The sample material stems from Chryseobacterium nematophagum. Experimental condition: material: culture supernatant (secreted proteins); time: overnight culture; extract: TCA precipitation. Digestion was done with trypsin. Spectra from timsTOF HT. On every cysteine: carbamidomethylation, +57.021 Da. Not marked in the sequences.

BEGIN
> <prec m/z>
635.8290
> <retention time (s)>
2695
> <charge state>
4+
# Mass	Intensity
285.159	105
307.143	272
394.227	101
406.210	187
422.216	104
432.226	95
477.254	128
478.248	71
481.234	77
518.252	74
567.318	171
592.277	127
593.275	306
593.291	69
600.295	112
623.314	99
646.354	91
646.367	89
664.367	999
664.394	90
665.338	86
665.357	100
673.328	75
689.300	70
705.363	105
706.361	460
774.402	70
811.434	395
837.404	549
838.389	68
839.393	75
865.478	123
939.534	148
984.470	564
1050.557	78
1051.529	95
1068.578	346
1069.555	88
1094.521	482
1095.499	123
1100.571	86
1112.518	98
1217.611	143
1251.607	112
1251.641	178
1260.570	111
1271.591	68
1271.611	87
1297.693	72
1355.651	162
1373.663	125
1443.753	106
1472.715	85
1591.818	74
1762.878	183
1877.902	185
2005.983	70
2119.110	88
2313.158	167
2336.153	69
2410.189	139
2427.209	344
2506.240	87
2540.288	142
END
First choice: LNGHLKN[Deamidated]GDFFEVEKFPTATFK, fairly confident, 90%
PTMs: deamidation on N7; Formula: C119H174N28O34; Calculated monoisotopic mass: 2539.2747 Da; Precursor error: +4.8 ppm; Intensity explained: 41%; Bonds covered: 14 of 21; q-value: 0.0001; Stretches of unproven order: G8-F10, F11-E12, T18-K22
Peak labels: 567.32 -> y5, 664.37 -> y6, 811.43 -> y7, 939.53 -> y8, 1068.58 -> y9, 1443.75 -> y12, 1762.88 -> y15, 1877.90 -> y16, 2005.98 -> y17, 2119.11 -> y18, 2313.16 -> y20, 2427.21 -> y21, 285.16 -> b3, 422.22 -> b4, 1373.66 -> b12, 1472.72 -> b13, 646.35 -> y6-H2O, 1050.56 -> y9-H2O, 2410.19 -> y21-NH3, 646.37 -> b6-NH3, 1355.65 -> b12-H2O, 2540.29 -> p